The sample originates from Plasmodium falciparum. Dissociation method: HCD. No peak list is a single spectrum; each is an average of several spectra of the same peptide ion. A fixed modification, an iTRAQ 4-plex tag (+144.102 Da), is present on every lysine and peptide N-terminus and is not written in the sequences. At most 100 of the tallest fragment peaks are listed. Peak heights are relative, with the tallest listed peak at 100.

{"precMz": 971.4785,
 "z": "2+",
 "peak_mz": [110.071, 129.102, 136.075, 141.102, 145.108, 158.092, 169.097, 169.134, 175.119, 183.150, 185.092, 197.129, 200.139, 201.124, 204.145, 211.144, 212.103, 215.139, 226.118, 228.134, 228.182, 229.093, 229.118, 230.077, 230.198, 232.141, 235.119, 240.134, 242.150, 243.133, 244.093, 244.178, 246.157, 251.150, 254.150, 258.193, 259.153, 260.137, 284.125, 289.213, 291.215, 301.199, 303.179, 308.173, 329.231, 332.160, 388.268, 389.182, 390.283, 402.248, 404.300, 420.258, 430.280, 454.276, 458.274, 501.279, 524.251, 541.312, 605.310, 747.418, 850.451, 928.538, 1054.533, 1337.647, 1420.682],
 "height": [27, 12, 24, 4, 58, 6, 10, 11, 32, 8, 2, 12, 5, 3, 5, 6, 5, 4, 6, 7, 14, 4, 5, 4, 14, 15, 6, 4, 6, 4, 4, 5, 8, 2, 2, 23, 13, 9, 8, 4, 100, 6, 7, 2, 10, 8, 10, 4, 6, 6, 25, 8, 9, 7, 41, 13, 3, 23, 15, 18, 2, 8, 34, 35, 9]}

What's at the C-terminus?
Arginine, i.e. R.

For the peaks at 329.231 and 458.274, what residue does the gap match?
A gap of 129.043 fits glutamate (E), residue mass 129.043.

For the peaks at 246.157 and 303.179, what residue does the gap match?
Observed difference: 57.022. Matching residue: glycine (G). Residue mass: 57.021.

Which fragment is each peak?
{"175.119": "y1", "246.157": "y2", "303.179": "y3", "747.418": "y7", "1054.533": "y10", "1337.647": "y13", "258.193": "b1", "329.231": "b2", "458.274": "b3", "605.310": "b4", "158.092": "y1-NH3", "1420.682": "y14-CH4SO", "541.312": "b4-CH4SO", "230.198": "a1", "430.280": "a3", "242.150": "internal LGA", "284.125": "internal PAD", "332.160": "internal YPA", "389.182": "internal GYPA", "136.075": "immonium Y", "145.108": "tag ion"}

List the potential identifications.
LAEM(ox)PADSGYPAYLGAR
Confidence in the match: high

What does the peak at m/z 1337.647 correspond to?
It is y13 at m/z 1337.647: the last 13 residues (PADSGYPAYLGAR), charge 1+.

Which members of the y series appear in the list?
y1, y2, y3, y7, y10 and y13.

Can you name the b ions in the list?
b1, b2, b3 and b4.